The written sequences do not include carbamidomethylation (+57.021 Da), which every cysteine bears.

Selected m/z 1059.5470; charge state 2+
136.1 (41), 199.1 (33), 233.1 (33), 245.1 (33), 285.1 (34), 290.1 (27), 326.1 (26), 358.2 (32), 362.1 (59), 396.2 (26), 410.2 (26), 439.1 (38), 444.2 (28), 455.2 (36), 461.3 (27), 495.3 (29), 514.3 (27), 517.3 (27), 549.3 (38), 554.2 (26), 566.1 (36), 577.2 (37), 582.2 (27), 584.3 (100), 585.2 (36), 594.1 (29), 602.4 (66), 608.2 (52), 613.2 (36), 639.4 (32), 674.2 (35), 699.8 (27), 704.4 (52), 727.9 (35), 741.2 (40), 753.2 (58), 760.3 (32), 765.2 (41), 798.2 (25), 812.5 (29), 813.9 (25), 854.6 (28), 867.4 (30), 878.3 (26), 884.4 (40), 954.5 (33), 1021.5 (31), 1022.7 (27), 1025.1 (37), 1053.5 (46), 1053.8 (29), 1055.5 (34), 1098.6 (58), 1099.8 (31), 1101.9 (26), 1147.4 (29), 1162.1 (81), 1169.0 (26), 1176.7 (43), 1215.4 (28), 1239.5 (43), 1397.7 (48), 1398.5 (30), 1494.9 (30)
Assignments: 584.3 [y(6)]; 812.5 [y(8)]; 954.5 [y(10)]; 1053.5 [y(11)]; 1239.5 [y(13)]; 1397.7 [y(15)]; 699.8 [y(15)²⁺]; 199.1 [b(2)]; 362.1 [b(3)]; 461.3 [b(4)]; 608.2 [b(5)]; 495.3 [y(5)-H2O]; 444.2 [b(4)-NH3]; 760.3 [b(7)-H2O]; 136.1 [Imm-Y]; 585.2 [y(6) M+1]; 1398.5 [y(15) M+1]
Best hit: TPYVM(+15.99)IGTSVVAAIDAGPSPR, 99%
Modified residues: oxidation on M5 | Formula: C93H152N24O30S | Monoisotopic mass: 2117.0827 Da | Error: -1.5 ppm | Share of listed intensity explained: 30% | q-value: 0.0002 | Organism: Trichodesmium erythraeum | Order not shown by the fragments: T1-P2, G7-T8, S9-V10, I14-D15, A16-R21

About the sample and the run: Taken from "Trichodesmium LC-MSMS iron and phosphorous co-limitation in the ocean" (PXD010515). The specimen is from Trichodesmium erythraeum IMS101. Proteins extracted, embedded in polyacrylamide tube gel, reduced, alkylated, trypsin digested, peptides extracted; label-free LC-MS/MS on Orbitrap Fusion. Protease used: trypsin. Source instrument: Orbitrap Fusion. Fragment masses are of low resolution, good to about 0.5 m/z.